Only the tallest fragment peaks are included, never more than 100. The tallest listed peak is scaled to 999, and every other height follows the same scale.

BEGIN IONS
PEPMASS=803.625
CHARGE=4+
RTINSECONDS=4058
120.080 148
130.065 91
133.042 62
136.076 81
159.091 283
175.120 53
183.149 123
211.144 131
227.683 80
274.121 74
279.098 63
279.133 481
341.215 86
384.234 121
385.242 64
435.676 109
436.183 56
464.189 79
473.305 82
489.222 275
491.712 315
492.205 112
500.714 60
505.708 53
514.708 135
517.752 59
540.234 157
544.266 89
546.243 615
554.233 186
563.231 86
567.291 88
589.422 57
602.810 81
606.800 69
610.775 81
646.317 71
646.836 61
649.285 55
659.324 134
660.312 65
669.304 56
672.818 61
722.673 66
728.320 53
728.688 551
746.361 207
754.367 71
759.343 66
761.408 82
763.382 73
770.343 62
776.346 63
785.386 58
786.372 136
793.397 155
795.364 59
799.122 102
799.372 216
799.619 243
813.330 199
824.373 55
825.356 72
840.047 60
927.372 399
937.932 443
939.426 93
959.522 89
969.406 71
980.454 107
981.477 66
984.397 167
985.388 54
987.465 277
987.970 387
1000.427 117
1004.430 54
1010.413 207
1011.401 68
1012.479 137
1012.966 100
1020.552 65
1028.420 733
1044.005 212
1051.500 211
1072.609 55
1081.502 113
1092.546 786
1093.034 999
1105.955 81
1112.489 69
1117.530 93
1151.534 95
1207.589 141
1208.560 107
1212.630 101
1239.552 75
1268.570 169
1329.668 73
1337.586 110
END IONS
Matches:
- RGGIC[Carbamidomethyl]N[Ammonia-loss]GDGGTPLVC[Carbamidomethyl]EGLAHGVASFSLGPC[Carbamidomethyl]GR (favoured)
Fragment annotation: 175.12 y(1), 489.22 y(4), 546.24 y(5), 659.32 y(6), 746.36 y(7), 980.45 y(9), 1051.50 y(10), 1207.59 y(12), 672.82 y(13)(2+), 793.40 y(16)(2+), 937.93 y(18)(2+), 987.47 y(19)(2+), 1044.01 y(20)(2+), 1092.55 y(21)(2+), 728.69 y(21)(3+), 384.23 b(4), 544.27 b(5), 813.33 b(8), 435.68 b(9)(2+), 927.37 b(10), 464.19 b(10)(2+), 1028.42 b(11), 514.71 b(11)(2+), 563.23 b(12)(2+), 669.30 b(14)(2+), 1010.41 b(11)-H2O, 1011.40 b(11)-NH3, 505.71 b(11)-H2O(2+), 554.23 b(12)-H2O(2+), 610.78 b(13)-H2O(2+), 660.31 b(14)-H2O(2+), 1151.53 b(24)-NH3(2+), 1268.57 b(26)-NH3(2+), 1000.43 a(11), 799.12 precursor-H2O(4+), 799.37 precursor-NH3(4+), 183.15 int(PL-CO), 211.14 int(PL), 274.12 int(IC[Carbamidomethyl]), 120.08 imm(F), 133.04 imm(C(cam)), 799.62 precursor-NH3(4+) isotope, 987.97 y(19)(2+) isotope

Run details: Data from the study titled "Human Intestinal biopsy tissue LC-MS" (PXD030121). The sample was obtained from Homo sapiens. Conditions of this sample: material: colon biopsy tissue; clinical group: severe ulcerative colitis; treatment: none (no infliximab history). The digestion used trypsin. Fragmentation was carried out by HCD, with Orbitrap Exploris 480 as the instrument.